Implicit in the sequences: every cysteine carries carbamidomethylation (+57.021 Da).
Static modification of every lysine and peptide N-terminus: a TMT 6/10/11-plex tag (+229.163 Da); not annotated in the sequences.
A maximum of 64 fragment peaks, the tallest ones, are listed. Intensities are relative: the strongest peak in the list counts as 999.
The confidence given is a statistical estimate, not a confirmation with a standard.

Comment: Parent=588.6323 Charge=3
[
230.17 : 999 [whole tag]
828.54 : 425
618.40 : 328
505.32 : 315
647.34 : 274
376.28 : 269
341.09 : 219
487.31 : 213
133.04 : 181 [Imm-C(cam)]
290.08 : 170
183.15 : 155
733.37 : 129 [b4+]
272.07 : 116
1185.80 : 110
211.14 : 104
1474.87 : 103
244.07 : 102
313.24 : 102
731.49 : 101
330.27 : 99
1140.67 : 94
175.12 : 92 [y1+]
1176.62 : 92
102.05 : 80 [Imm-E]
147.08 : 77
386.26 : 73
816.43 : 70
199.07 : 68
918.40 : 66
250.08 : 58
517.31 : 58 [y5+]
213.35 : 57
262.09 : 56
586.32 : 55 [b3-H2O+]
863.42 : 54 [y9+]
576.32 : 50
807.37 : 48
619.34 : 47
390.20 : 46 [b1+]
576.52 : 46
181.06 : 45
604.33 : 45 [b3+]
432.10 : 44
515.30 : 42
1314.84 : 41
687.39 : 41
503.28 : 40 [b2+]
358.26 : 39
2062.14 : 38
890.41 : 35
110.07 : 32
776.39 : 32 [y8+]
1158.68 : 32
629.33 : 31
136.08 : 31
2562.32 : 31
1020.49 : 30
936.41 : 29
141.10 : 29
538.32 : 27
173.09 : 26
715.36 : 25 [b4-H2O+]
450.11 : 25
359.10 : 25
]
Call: CLTEPASGSDAASIR [90%]
PTMs: only the fixed ones | Chemical formula: C69[13C]4H123N20[15N]O27S | Matched intensity: 28% | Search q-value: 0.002 | Protein match: Complex I assembly factor ACAD9, mitochondrial (ACAD9, Q9H845) | Protein positions: 179-193 | Taxon: Homo sapiens | Observed mass: 1762.875 Da | Residues the ladder does not order: P5-A6, G8-D10, A11-I14

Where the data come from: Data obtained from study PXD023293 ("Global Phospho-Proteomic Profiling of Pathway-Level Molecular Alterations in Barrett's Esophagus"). Derived from Homo sapiens. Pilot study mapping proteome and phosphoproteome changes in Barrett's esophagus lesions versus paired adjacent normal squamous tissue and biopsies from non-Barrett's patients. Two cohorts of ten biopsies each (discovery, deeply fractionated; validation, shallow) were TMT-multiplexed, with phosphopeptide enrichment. Experimental condition: material: esophageal biopsy; multiplexed: Barrett's esophagus, paired adjacent normal and non-Barrett's control biopsies. The proteins had been digested by trypsin. These spectra were measured on Q Exactive HF-X. The software merged each recognised isotope cluster into one peak at charge 1.